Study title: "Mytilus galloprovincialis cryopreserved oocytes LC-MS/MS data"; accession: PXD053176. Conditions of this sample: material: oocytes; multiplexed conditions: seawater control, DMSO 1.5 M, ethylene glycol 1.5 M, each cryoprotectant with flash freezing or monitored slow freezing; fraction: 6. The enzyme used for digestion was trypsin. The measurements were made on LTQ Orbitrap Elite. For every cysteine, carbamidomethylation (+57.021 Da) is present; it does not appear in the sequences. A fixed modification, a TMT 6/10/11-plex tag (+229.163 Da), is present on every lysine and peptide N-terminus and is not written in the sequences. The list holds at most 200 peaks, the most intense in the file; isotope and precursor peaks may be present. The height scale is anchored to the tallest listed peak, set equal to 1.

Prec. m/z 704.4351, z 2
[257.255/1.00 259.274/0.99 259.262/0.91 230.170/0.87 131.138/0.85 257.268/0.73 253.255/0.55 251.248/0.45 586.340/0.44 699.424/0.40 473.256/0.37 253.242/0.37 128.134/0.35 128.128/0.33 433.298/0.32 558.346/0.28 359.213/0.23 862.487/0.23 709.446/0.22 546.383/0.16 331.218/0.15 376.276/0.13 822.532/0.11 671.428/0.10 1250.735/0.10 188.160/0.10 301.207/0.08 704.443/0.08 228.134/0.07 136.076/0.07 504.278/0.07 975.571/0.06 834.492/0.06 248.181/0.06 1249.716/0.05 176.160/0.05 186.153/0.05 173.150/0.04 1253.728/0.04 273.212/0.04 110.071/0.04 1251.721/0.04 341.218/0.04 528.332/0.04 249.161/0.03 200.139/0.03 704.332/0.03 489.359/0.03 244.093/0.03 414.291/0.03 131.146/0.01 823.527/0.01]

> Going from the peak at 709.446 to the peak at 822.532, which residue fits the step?
The distance between the peaks is 113.086, which fits the residue mass of leucine or isoleucine (L/I), 113.084.

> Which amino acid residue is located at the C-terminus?
K (lysine).

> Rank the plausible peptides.
ENLLYIGK
Est. probability: 0.99
Could also be: -

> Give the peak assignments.
376.28 -> y1, 433.30 -> y2, 546.38 -> y3, 709.45 -> y4, 822.53 -> y5, 359.21 -> b1, 473.26 -> b2, 586.34 -> b3, 699.42 -> b4, 862.49 -> b5, 975.57 -> b6, 331.22 -> a1, 558.35 -> a3, 671.43 -> a4, 834.49 -> a5, 341.22 -> int(NLL), 504.28 -> int(NLLY), 136.08 -> imm. Y, 230.17 -> tag ion, 128.13 -> tag reporter, 128.13 -> tag reporter, 131.14 -> tag reporter, 131.15 -> tag reporter

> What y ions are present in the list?
y1, y2, y3, y4 and y5.